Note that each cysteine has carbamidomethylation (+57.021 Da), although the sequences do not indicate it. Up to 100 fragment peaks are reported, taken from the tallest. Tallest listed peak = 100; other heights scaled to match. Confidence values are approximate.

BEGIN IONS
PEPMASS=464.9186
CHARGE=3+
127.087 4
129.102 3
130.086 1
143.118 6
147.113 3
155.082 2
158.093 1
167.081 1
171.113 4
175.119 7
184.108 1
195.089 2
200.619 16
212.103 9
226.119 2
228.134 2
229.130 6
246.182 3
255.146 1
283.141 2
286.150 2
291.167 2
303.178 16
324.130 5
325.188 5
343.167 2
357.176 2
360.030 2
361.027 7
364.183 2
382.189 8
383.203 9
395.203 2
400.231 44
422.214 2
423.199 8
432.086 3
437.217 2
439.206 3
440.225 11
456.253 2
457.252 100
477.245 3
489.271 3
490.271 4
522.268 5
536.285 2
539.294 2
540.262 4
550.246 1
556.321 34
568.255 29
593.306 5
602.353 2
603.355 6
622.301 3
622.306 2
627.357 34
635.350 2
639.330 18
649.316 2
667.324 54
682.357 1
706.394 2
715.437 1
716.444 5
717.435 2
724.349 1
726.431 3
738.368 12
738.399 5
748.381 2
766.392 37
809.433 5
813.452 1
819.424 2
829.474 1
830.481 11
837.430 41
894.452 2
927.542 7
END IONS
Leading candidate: MLHGEVVAVGPGAR - almost certain
Modifications: none
Elemental formula: C60H101N19O17S
Calculated mass: 1391.7344 Da
Precursor error: -0.3 ppm
Share of listed intensity explained: 81%
Cleavages seen: 9 of 13
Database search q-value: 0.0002
From protein: 10 kDa heat shock protein, mitochondrial (Hsp10, A0A7G9U7K3)
Residues: 41-54
Measured neutral mass: 1391.734 Da
Order taken from the database: M1-H3, G4-E5, G12-A13
Marked peaks: 457.252 y5, 667.324 b6, 400.231 y4, 837.430 b8, 766.392 b7, 627.357 y7, 556.321 y6, 568.255 b5, 639.330 a6, 200.619 y4++, 303.178 y3, 440.225 y5-NH3, 383.203 y4-NH3, 212.103 internal-GPG, 382.189 b3, 423.199 internal-HGEV, 175.119 y1, 229.130 y5++, 143.118 internal-VA-CO, 738.399 a7, 324.130 internal-HGE, 809.433 a8, 325.188 internal-AVGP, 171.113 internal-VA, 127.087 internal-GP-CO, 540.262 a5, 726.431 y8, 748.381 b7-H2O, 155.082 internal-GP, 228.134 internal-AVG, 437.217 internal-LHGE, 364.183 b3-H2O, 286.150 y3-NH3, 283.141 internal-GPGA, 649.316 b6-H2O, 226.119 internal-PGA, 819.424 b8-H2O, 195.089 internal-HG, 539.294 y6-NH3, 158.093 y1-NH3, 550.246 b5-H2O

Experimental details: The study's record names Spodoptera frugiperda and Trichoplusia ni. Protease: trypsin. Multiply charged fragments may be listed at their singly charged m/z, since the data were charge-deconvoluted.